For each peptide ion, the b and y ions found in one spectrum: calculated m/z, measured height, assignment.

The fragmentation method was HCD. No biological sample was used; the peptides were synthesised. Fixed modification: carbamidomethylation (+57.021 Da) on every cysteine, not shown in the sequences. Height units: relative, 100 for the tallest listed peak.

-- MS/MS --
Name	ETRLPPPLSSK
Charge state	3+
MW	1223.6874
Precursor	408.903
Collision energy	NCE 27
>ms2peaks
147.113 6 [y1+],
234.145 7 [y2+],
250.645 6 [b4++],
266.160 2 [y5++],
299.171 53 [b5++],
314.687 6 [y6++],
321.177 25 [y3+],
347.698 16 [b6++],
363.213 7 [y7++],
387.199 10 [b3+],
396.224 4 [b7++],
434.261 17 [y4+],
496.282 8 [b9++],
497.806 2 [y9++],
500.283 69 [b4+],
531.314 100 [y5+],
548.330 2 [y10++],
597.336 6 [b5+],
628.366 37 [y6+],
694.388 1 [b6+],
725.419 2 [y7+]

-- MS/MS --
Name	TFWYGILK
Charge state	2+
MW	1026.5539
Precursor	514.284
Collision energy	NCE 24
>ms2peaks
147.113 2 [y1+],
249.123 28 [b2+],
260.197 3 [y2+],
373.281 1 [y3+],
390.226 3 [y6++],
430.302 6 [y4+],
435.203 3 [b3+],
463.760 7 [y7++],
593.366 18 [y5+],
598.266 1 [b4+],
655.287 1 [b5+],
768.372 1 [b6+],
779.445 100 [y6+],
881.456 1 [b7+],
926.513 5 [y7+]

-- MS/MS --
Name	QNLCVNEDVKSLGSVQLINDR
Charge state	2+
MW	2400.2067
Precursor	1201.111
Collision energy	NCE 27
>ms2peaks
175.119 74 [y1+],
356.193 33 [b3+],
404.189 55 [y3+],
517.273 36 [y4+],
630.357 29 [y5+],
758.416 35 [y6+],
893.968 29 [y16++],
944.516 30 [y8+],
973.404 35 [b8+],
1001.537 96 [y9+],
1023.518 34 [y18++],
1080.060 57 [y19++],
1114.621 38 [y10+],
1329.749 93 [y12+],
1428.817 100 [y13+],
1885.998 29 [y17+]

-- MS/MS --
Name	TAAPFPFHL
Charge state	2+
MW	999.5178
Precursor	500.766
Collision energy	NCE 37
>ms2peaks
132.102 8 [y1+],
173.092 100 [b2+],
244.129 7 [b3+],
269.161 86 [y2+],
379.205 9 [y6++],
416.229 12 [y3+],
513.282 65 [y4+],
660.350 21 [y5+],
757.403 13 [y6+]

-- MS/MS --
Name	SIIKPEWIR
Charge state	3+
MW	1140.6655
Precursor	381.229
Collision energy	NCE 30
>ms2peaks
175.119 5 [y1+],
201.123 6 [b2+],
288.203 2 [y2+],
350.692 15 [y5++],
414.740 10 [y6++],
471.282 1 [y7++],
474.282 11 [y3+],
603.325 6 [y4+],
700.378 100 [y5+],
828.473 3 [y6+]

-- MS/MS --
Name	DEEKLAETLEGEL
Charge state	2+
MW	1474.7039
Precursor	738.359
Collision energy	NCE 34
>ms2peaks
132.102 100 [y1+],
245.077 83 [b2+],
261.145 12 [y2+],
318.166 19 [y3+],
374.119 45 [b3+],
447.209 17 [y4+],
458.717 14 [b8++],
502.214 29 [b4+],
560.293 9 [y5+],
615.298 62 [b5+],
686.336 49 [b6+],
815.378 45 [b7+],
916.426 70 [b8+],
1029.510 27 [b9+],
1158.552 11 [b10+],
1215.574 18 [b11+]

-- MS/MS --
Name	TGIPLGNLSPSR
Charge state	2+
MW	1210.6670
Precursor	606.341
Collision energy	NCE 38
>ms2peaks
159.076 17 [b2+],
175.119 28 [y1+],
262.151 3 [y2+],
272.160 7 [b3+],
337.185 6 [y6++],
359.204 19 [y3+],
369.213 5 [b4+],
446.236 34 [y4+],
470.764 29 [y9++],
559.320 17 [y5+],
673.363 12 [y6+],
730.384 100 [y7+],
843.468 45 [y8+],
940.521 98 [y9+]

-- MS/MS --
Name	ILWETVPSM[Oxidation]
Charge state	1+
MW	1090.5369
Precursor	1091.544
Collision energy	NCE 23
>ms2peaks
166.053 1 [y1+],
227.175 1 [b2+],
253.085 1 [y2+],
350.138 99 [y3+],
413.255 2 [b3+],
449.206 11 [y4+],
542.297 7 [b4+],
550.254 6 [y5+],
643.345 18 [b5+],
679.297 2 [y6+],
742.413 100 [b6+],
839.466 2 [b7+],
865.376 6 [y7+],
926.498 1 [b8+]

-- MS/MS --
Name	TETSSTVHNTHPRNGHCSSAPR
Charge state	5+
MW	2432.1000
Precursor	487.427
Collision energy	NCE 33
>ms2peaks
175.119 10 [y1+],
231.098 55 [b2+],
272.172 10 [y2+],
332.145 3 [b3+],
339.155 15 [y6++],
343.209 9 [y3+],
407.685 4 [y7++],
413.532 6 [y11+++],
430.241 34 [y4+],
459.218 4 [y12+++],
479.217 4 [b9++],
517.273 42 [y5+],
530.915 17 [y14+++],
571.268 24 [y10++],
576.601 100 [y15+++],
598.271 4 [b11++],
609.624 34 [y16+++],
619.794 65 [y11++],
643.307 30 [y17+++],
672.317 81 [y18+++],
677.304 24 [y6+],
688.323 16 [y12++],
701.328 53 [y19+++],
721.319 5 [b20+++],
738.847 33 [y13++],
795.869 40 [y14++],
864.398 24 [y15++],
913.932 3 [y16++]

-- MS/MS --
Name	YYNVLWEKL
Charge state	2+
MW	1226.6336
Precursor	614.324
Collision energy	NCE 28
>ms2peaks
132.102 6 [y1+],
260.197 27 [y2+],
327.134 33 [b2+],
389.239 18 [y3+],
441.177 41 [b3+],
532.792 1 [y8++],
540.245 15 [b4+],
575.319 44 [y4+],
653.329 6 [b5+],
688.403 50 [y5+],
787.471 22 [y6+],
839.409 4 [b6+],
901.514 100 [y7+],
968.451 4 [b7+],
1064.578 27 [y8+],
1096.546 2 [b8+]

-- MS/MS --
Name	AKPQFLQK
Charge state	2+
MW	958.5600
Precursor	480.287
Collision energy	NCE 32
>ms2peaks
147.113 9 [y1+],
200.139 22 [b2+],
275.171 5 [y2+],
286.663 1 [b5++],
297.192 1 [b3+],
343.205 1 [b6++],
380.721 49 [y6++],
388.255 8 [y3+],
407.235 1 [b7++],
425.251 1 [b4+],
444.769 6 [y7++],
535.324 17 [y4+],
572.319 1 [b5+],
663.382 6 [y5+],
685.403 1 [b6+],
760.435 100 [y6+],
813.462 1 [b7+]

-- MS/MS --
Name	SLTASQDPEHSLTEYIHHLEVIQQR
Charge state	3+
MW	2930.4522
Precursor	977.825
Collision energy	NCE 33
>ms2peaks
175.119 46 [y1+],
201.123 70 [b2+],
302.171 44 [b3+],
303.178 19 [y2+],
431.236 14 [y3+],
460.240 14 [b5+],
511.791 36 [y8++],
544.320 13 [y4+],
580.320 47 [y9++],
643.389 33 [y5+],
703.326 16 [b7+],
772.431 58 [y6+],
833.439 13 [y13++],
885.515 100 [y7+],
933.497 25 [y15++],
1002.026 31 [y16++],
1022.574 79 [y8+],
1115.074 83 [y18++],
1159.633 62 [y9+]

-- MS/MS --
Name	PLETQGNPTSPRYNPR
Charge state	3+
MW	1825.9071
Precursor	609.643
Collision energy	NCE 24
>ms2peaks
175.119 1 [y1+],
211.144 28 [b2+],
272.172 1 [y2+],
340.187 20 [b3+],
401.720 1 [y6++],
441.234 5 [b4+],
445.236 1 [y7++],
495.759 1 [y8++],
544.286 14 [y9++],
569.293 6 [b5+],
601.307 7 [y10++],
626.314 1 [b6+],
629.818 39 [y11++],
693.847 23 [y12++],
740.357 2 [b7+],
744.371 56 [y13++],
778.379 1 [b14++],
808.892 100 [y14++],
865.434 24 [y15++]

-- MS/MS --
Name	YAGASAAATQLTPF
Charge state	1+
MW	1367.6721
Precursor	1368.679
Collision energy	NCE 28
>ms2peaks
263.139 42 [y2+],
292.129 5 [b3+],
363.166 16 [b4+],
364.187 26 [y3+],
450.198 9 [b5+],
521.235 35 [b6+],
592.273 83 [b7+],
605.329 8 [y5+],
663.310 81 [b8+],
706.377 8 [y6+],
764.357 53 [b9+],
892.416 91 [b10+],
1005.500 100 [b11+],
1106.548 87 [b12+]